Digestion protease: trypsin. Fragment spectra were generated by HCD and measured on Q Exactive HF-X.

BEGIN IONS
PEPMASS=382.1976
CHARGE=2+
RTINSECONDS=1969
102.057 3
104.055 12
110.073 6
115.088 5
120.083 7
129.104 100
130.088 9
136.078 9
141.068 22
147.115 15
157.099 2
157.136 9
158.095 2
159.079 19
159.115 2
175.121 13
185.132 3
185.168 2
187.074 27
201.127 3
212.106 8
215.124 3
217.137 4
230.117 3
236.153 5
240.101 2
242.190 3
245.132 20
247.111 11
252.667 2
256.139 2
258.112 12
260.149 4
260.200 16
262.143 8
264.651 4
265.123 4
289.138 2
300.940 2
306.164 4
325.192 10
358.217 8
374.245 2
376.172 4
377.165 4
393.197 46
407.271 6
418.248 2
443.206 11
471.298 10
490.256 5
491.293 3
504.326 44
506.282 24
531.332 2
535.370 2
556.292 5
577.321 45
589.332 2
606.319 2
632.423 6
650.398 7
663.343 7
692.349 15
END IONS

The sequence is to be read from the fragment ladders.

The precursor, m/z 382.1976 with charge state 2+, has neutral mass 762.381 Da.

y ladder, starting at 19.018 for water plus a proton, read from the C-terminus:
y1 175.121: +156.103 = R
y2 306.164: +131.043 = M
y3 393.197: +87.033 = S
y4 506.282: +113.085 = L/I
y5 577.321: +71.039 = A
y6 692.349: +115.028 = D
End of the y ladder to MH+: 71.04 = A

b series, read from the N-terminus, beginning at a proton (1.007):
b? 187.074: +186.067 = possibly W, or A + D, or E + G
b? 258.112: +71.038 = A

ADALSMR is the matched peptide, and its calculated mass is 762.369 Da. The mass differences alone cannot distinguish L from I.

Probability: 99%
Fragment assignments: 393.197: y3; 577.321: y5; 187.074: b2; 506.282: y4; 245.132: y4-NH3²⁺; 159.079: a2; 692.349: y6; 175.121: y1; 258.112: b3; 104.055: imm M; 306.164: y2; 376.172: y3-NH3; 230.117: a3; 289.138: y2-NH3; 158.095: y1-NH3; 240.101: b3-H2O